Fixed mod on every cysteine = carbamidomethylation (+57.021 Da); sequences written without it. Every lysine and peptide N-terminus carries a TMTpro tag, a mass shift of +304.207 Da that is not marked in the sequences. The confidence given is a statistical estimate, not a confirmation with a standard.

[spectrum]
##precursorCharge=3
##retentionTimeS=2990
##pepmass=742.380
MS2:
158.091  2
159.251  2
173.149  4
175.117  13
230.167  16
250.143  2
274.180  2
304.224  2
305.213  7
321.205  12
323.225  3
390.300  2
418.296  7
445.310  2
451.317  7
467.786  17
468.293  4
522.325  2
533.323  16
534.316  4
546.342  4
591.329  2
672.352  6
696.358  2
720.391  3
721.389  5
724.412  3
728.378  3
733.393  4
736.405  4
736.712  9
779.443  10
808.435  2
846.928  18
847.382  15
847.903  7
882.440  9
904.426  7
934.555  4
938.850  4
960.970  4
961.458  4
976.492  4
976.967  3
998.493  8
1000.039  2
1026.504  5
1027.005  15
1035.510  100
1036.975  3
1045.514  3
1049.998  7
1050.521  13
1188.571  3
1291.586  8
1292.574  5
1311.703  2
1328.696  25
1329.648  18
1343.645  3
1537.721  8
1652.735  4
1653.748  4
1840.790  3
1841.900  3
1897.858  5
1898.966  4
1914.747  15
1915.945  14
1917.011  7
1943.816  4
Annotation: y1 +R 175.117, y5 2+ 467.786, y8 2+ +YMD 672.352, y11 2+ +YGE 846.928, y12 2+ +D 904.426, b1 +I 418.296, b2 +D 533.323, b5 +YGE 882.440, b6 +Y 1045.514, b8 +MD 1291.586, b11 2+ +KNN 976.492, y1-NH3 158.091, y9-NH3 2+ 728.378, a1 390.300, prec-NH3 3+ 736.712, tag ion 305.213
Potential peptides: {"IDYGEYMDKNNVR": "99%"}
Intensity explained: 24%
Bonds covered: 7 of 12
From protein: Single-stranded DNA-binding protein, mitochondrial (SSBP1, Q04837)
Protein positions: 114-126
Precursor neutral mass: 2224.118 Da

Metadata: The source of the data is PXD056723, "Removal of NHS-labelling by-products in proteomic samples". The study covers Homo sapiens and Bos taurus. The sample: strain: Expi293; material: cell line tryptic peptides; treatment: Tris quench. Protease used: trypsin. Recorded with HCD fragmentation (instrument: Orbitrap Ascend).